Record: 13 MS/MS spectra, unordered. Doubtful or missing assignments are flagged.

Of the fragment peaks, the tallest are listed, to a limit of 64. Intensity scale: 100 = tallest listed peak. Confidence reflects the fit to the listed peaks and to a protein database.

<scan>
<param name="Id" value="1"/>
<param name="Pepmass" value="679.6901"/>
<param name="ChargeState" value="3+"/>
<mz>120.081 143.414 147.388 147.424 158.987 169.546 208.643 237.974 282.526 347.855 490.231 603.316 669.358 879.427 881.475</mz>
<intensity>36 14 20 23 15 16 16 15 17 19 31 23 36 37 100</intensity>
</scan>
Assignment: QM(ox)TILILNM(ox)LYSVYFR
Probability correct: 0.60
Explained peaks:
Imm-F: 120.081
b4: 490.231
b5: 603.316
y14 2+: 881.475

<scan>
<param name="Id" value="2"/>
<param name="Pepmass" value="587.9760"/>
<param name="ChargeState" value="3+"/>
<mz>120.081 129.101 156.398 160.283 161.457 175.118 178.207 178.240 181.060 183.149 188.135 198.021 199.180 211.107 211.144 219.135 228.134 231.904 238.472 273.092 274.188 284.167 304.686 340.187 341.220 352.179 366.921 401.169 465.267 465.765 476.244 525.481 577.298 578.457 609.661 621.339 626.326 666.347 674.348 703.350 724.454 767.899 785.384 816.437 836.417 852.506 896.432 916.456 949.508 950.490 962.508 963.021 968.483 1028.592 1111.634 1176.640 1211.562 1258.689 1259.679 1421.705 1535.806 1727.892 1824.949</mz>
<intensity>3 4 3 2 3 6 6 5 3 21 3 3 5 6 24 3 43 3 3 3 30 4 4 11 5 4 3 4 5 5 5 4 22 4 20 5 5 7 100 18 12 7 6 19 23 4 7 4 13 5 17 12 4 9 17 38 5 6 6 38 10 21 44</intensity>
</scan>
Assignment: VQLPINENEVDNIHK
Probability correct: 0.90
Modified residues: none
Backbone bonds with an ion: 5 of 14
Order not shown by the fragments: V1-Q2, P4-I5, N6-E7, N8-V10, D11-K15
Explained peaks:
y1-H2O: 129.101
b2-NH3: 211.107
b2: 228.134
b3: 341.220
y5: 626.326
y13 2+: 767.899
y7-H2O: 836.417
y8: 968.483
y10: 1211.562
y12: 1421.705

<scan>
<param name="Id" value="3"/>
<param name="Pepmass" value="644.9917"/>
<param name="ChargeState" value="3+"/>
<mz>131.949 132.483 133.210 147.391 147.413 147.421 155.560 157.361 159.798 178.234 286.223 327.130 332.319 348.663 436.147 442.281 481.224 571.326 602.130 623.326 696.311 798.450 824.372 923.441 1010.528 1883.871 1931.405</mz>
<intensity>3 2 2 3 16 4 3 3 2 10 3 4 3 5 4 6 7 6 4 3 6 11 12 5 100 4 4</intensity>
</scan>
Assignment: HM(ox)PVSQQVPDNLEVAPR
Probability correct: 0.90
Modified residues: oxidation on M2
Backbone bonds with an ion: 7 of 16
Protein's organism: Trichoplusia ni
Order not shown by the fragments: H1-V4, S5-Q6, P9-D10, N11-L12, V14-R17
Explained peaks:
internal PDN: 327.130
b6 2+: 348.663
y4: 442.281
b4: 481.224
y5: 571.326
b6: 696.311
y7: 798.450
b7: 824.372
b8: 923.441
y9: 1010.528

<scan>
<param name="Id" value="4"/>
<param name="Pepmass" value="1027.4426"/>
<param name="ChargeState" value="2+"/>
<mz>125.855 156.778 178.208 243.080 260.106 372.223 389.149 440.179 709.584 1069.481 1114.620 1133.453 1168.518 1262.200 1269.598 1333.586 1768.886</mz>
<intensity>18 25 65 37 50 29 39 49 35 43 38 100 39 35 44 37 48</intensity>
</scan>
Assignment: MQEANFTVSSM(ox)HGDMPQK
Probability correct: 0.55
Runners-up: MQEANFTVSSMHGDM(ox)PQK, probability 0.30
The doubt is over which residue is modified.
Explained peaks (top candidate):
b2-NH3: 243.080
b2: 260.106
y3: 372.223
b3: 389.149
y12: 1333.586

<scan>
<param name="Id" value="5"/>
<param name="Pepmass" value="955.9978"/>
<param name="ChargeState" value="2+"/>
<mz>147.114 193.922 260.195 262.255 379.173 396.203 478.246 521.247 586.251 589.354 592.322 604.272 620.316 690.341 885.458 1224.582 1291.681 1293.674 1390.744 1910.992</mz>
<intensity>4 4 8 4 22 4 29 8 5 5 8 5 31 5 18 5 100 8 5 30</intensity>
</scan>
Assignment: AAPGSHVPLDYDVESILK
Probability correct: 0.90
Modified residues: none
Backbone bonds with an ion: 5 of 17
Protein's organism: Trichoplusia ni
Order not shown by the fragments: A1-H6, P8-V13, E14-I16
Explained peaks:
y1: 147.114
y2: 260.195
internal PGSH: 379.173
b6: 521.247
y5: 589.354
a7: 592.322
b7: 620.316
y11: 1291.681
y12: 1390.744
precursor: 1910.992

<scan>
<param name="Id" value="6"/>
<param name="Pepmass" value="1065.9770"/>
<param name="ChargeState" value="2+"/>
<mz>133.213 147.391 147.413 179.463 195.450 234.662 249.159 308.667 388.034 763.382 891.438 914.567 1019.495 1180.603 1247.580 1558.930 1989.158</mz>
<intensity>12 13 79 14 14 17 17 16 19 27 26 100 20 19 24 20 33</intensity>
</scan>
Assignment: YITEDDFNNQQNAQFQR
Probability correct: 0.90
Modified residues: none
Backbone bonds with an ion: 4 of 16
Protein's organism: Trichoplusia ni
Order not shown by the fragments: Y1-F7, N12-R17
Explained peaks:
a2: 249.159
y6: 763.382
y7: 891.438
y8: 1019.495
y10: 1247.580

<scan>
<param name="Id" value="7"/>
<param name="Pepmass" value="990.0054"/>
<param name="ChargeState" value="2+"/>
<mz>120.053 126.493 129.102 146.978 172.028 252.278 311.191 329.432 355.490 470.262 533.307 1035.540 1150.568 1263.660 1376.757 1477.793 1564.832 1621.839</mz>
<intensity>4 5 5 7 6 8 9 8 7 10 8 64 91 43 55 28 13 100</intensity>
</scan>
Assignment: GSGGVGSTLLDSSQSLSSLAR
Probability correct: 0.90
Modified residues: none
Backbone bonds with an ion: 8 of 20
Order not shown by the fragments: G1-V5, S12-L16, S17-R21
Explained peaks:
y5: 533.307
y10: 1035.540
y11: 1150.568
y12: 1263.660
y13: 1376.757
y14: 1477.793
y15: 1564.832
y16: 1621.839

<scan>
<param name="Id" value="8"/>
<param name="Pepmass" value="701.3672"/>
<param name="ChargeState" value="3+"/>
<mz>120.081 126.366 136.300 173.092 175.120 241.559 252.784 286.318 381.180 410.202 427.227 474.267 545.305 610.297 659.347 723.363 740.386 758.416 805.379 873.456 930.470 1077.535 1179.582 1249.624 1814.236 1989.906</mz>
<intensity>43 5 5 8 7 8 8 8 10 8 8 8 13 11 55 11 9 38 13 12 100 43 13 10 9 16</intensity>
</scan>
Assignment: EANLQALIATFGDVNAAVER
Probability correct: 0.99
Modified residues: none
Backbone bonds with an ion: 10 of 19
Order not shown by the fragments: E1-L7, A9-T10, A17-E19
Explained peaks:
Imm-F: 120.081
a2: 173.092
y1: 175.120
b4-H2O: 410.202
y4: 474.267
y5: 545.305
y6: 659.347
b7-NH3: 723.363
b7: 740.386
y7: 758.416
y8: 873.456
y9: 930.470
y10: 1077.535
y12: 1249.624

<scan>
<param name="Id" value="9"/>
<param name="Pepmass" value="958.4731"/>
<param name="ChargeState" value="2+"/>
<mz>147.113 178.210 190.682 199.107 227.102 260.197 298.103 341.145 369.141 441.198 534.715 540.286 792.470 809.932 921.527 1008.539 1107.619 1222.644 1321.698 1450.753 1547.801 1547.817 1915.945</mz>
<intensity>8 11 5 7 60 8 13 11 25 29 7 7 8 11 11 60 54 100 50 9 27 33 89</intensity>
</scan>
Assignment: (pyro)-QADAPEVDVSEGRYGVLK
Probability correct: 0.99
Modified residues: cyclisation to pyroglutamate on the N-terminus
Backbone bonds with an ion: 11 of 17
Order not shown by the fragments: Q1-D3, G12-V16
Explained peaks:
y1: 147.113
internal PE-CO: 199.107
internal PE: 227.102
y2: 260.197
b3: 298.103
a4: 341.145
b4: 369.141
internal PEVD: 441.198
y7: 792.470
y15 2+: 809.932
y8: 921.527
y9: 1008.539
y10: 1107.619
y11: 1222.644
y12: 1321.698
y13: 1450.753
y14: 1547.801
precursor: 1915.945

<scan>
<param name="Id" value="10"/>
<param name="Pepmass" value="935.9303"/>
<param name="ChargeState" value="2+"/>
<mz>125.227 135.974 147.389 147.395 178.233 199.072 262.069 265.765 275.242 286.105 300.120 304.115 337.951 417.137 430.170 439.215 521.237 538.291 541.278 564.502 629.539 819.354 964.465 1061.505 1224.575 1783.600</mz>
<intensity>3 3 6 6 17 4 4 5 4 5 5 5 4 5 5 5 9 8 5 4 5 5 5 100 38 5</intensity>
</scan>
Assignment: ETSESLYPSGLWDQMK
Probability correct: 0.90
Modified residues: none
Backbone bonds with an ion: 4 of 15
Order not shown by the fragments: E1-L6, S9-W12, D13-K16
Explained peaks:
internal SES-H2O: 286.105
b3-H2O: 300.120
internal SES: 304.115
internal WDQ: 430.170
y4: 521.237
internal PSGLW: 541.278
y8: 964.465
y9: 1061.505
y10: 1224.575

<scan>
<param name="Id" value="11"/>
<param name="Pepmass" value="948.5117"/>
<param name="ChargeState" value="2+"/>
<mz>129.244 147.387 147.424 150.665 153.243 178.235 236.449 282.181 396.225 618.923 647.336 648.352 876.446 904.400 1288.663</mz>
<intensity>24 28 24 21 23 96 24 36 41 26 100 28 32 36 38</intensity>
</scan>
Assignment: INPALVAAQAAGTAPTSSQK
Probability correct: 0.60
Explained peaks:
internal PAL: 282.181
b4: 396.225
y6: 647.336
y9: 876.446
y14: 1288.663

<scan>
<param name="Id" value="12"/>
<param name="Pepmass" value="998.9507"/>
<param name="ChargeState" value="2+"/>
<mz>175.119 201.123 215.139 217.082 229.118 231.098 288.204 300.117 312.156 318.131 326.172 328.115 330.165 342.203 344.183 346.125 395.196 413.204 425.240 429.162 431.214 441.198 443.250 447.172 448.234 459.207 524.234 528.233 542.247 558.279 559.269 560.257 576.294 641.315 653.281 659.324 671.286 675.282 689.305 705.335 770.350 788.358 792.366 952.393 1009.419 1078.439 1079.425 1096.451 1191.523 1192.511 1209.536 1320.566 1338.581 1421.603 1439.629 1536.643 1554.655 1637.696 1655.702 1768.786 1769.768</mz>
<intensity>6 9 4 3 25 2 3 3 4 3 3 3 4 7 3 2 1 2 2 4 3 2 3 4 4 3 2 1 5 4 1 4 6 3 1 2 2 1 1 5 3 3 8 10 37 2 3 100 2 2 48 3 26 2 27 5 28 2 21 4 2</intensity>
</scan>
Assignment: VELTDTEISGC(cam)SEQC(cam)IR
Probability correct: 0.99
Modified residues: carbamidomethylation on C11 and carbamidomethylation on C15
Backbone bonds with an ion: 15 of 16
Protein's organism: Trichoplusia ni
Order not shown by the fragments: V1-E2
Explained peaks:
y1: 175.119
a2: 201.123
internal LT: 215.139
internal TD: 217.082
b2: 229.118
internal TE: 231.098
y2: 288.204
internal TDT-H2O: 300.117
internal LTD-H2O: 312.156
internal TDT: 318.131
internal ELT-H2O: 326.172
internal DTE-H2O: 328.115
internal LTD: 330.165
b3: 342.203
internal ELT: 344.183
internal DTE: 346.125
b4-H2O: 425.240
internal LTDT: 431.214
b4: 443.250
internal TDTE: 447.172
y3: 448.234
internal ELTD: 459.207
b5: 558.279
y4-NH3: 559.269
y4: 576.294
b6-H2O: 641.315
b6: 659.324
y5: 705.335
b7-H2O: 770.350
y6: 792.366
y7: 952.393
y8: 1009.419
y9-H2O: 1078.439
y9-NH3: 1079.425
y9: 1096.451
y10-H2O: 1191.523
y10-NH3: 1192.511
y10: 1209.536
y11-H2O: 1320.566
y11: 1338.581
b13: 1421.603
y12: 1439.629
y13-H2O: 1536.643
y13: 1554.655
y14-H2O: 1637.696
y14: 1655.702
y15: 1768.786

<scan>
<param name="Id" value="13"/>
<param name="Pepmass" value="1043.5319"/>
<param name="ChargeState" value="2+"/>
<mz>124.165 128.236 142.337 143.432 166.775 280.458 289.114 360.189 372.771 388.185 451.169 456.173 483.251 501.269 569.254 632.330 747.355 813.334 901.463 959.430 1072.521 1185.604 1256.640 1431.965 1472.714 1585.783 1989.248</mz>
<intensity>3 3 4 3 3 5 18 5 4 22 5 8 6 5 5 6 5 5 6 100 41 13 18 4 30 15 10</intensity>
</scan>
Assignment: SSNVLLSEAILPDDQLEDK
Probability correct: 0.99
Modified residues: none
Backbone bonds with an ion: 10 of 18
Order not shown by the fragments: S1-N3, S7-E8, P12-D13, Q15-K19
Explained peaks:
b3: 289.114
a4: 360.189
b4: 388.185
internal PDDQ: 456.173
b5-H2O: 483.251
b5: 501.269
internal PDDQL: 569.254
y5: 632.330
y6: 747.355
b9: 901.463
y8: 959.430
y9: 1072.521
y10: 1185.604
y11: 1256.640
y13: 1472.714
y14: 1585.783

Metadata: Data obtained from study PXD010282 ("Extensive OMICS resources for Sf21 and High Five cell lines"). The study covers Spodoptera frugiperda and Trichoplusia ni. Proteolysis: trypsin. Fragment peaks have been charge-reduced to 1+ wherever their charge could be determined.